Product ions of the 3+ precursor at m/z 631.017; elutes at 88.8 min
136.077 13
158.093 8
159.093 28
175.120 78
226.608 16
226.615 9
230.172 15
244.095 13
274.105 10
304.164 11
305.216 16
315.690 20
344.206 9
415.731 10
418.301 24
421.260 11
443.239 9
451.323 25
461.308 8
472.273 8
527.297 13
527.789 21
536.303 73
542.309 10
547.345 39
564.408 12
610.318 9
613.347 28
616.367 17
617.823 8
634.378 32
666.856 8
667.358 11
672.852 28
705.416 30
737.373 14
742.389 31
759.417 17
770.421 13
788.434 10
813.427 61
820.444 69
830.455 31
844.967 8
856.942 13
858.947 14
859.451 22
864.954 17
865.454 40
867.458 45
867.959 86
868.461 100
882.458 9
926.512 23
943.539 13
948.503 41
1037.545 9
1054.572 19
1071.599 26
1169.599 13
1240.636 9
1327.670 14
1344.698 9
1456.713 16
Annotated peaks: {"175.120": "y1", "304.164": "y2", "315.690": "y5++", "759.417": "y6", "830.455": "y7", "415.731": "y7++", "943.539": "y8", "472.273": "y8++", "1071.599": "y9", "536.303": "y9++", "1344.698": "y12", "672.852": "y12++", "737.373": "y13++", "418.301": "b1", "547.345": "b2", "634.378": "b3", "705.416": "b4", "820.444": "b5", "948.503": "b6", "158.093": "y1-NH3", "443.239": "y3-NH3", "542.309": "y4-NH3", "613.347": "y5-NH3", "742.389": "y6-NH3", "813.427": "y7-NH3", "926.512": "y8-NH3", "1054.572": "y9-NH3", "527.297": "y9-H2O++", "527.789": "y9-NH3++", "1169.599": "y10-NH3", "1240.636": "y11-NH3", "1327.670": "y12-NH3", "1456.713": "y13-NH3", "616.367": "b3-H2O", "244.095": "DQ internal", "274.105": "SAD internal", "305.216": "whole tag"}
Top candidate: [TMTpro]-LESADQLAEAVRER
Confidence: high, 99%
Mods: a TMTpro tag on the N-terminus; Chemical formula: C73[13C]7H136N22[15N]2O28; Explained intensity: 61%; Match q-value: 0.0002; From protein: eEF1A lysine and N-terminal methyltransferase (Mettl13, Q91YR5); Position in protein: 236-249; Species: Mus musculus; Precursor neutral mass: 1890.029 Da

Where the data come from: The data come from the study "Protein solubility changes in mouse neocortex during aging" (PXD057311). The sample was prepared from Mus musculus. The proteins were cleaved with trypsin. Run on Orbitrap Exploris 480, fragmented with HCD.